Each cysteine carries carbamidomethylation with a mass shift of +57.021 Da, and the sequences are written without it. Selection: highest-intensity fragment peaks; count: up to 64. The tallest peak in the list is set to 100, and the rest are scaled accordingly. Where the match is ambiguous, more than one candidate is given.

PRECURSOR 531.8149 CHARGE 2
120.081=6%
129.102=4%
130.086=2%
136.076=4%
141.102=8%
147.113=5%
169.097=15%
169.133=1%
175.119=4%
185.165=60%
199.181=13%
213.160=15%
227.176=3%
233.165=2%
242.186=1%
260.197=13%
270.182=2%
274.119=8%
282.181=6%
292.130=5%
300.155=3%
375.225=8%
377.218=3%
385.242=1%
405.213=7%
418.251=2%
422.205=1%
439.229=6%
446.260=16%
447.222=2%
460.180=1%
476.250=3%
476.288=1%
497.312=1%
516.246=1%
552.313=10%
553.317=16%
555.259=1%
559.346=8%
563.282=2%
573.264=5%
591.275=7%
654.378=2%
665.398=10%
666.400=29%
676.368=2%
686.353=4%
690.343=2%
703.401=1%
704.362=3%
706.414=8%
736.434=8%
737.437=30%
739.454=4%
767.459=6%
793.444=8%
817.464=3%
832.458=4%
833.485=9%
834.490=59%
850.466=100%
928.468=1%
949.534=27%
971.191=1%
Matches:
1. IVGSFIADLK - confident, 99%
Chemical formula: C50H83N11O14 | Theoretical neutral mass: 1061.6121 Da | Precursor error: +3.0 ppm | Share of listed intensity explained: 51% | Backbone bonds with an ion: 9 of 9 | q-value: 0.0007 | Residues whose order the peaks leave open: none
Fragment assignments: 147.11 y1, 260.20 y2, 375.23 y3, 446.26 y4, 559.35 y5, 706.41 y6, 793.44 y7, 850.47 y8, 949.53 y9, 213.16 b2, 270.18 b3, 129.10 y1-18, 130.09 y1-17, 832.46 y8-18, 185.17 a2, 242.19 a3, 274.12 int GSF-18, 292.13 int GSF, 300.16 int IAD, 405.21 int GSFI, 447.22 int FIAD, 120.08 Imm-F

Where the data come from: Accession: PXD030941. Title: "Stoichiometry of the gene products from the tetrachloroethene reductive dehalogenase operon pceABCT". The proteins were cleaved with trypsin. Mass spectrometer used: Orbitrap Exploris 480.